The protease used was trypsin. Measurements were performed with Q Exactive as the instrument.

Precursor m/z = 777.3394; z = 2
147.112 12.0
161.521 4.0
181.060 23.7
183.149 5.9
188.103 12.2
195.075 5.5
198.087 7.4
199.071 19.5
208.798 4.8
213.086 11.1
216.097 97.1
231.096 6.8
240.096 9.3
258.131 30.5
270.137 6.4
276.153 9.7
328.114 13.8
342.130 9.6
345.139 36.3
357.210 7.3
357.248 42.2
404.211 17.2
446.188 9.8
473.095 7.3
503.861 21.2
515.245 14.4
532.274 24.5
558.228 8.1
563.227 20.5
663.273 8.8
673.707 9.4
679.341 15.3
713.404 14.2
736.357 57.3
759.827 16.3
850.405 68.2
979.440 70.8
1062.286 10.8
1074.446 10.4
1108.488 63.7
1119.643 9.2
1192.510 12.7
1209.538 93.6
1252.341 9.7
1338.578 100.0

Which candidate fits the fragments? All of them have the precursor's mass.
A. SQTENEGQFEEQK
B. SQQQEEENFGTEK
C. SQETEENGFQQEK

Option C, SQETEENGFQQEK. Count the b and y ions that match: 6 for A, 4 for B and 14 for C.

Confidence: 99%
Annotated peaks: 147.112 = y(1); 188.103 = a(2); 198.087 = b(2)-H2O; 199.071 = b(2)-NH3; 213.086 = internal ET-H2O; 216.097 = b(2); 231.096 = internal ET; 276.153 = y(2); 328.114 = b(3)-NH3; 345.139 = b(3); 404.211 = y(3); 446.188 = b(4); 515.245 = y(4)-NH3; 532.274 = y(4); 679.341 = y(5); 736.357 = y(6); 850.405 = y(7); 979.440 = y(8); 1108.488 = y(9); 1192.510 = y(10)-NH3; 1209.538 = y(10); 1338.578 = y(11)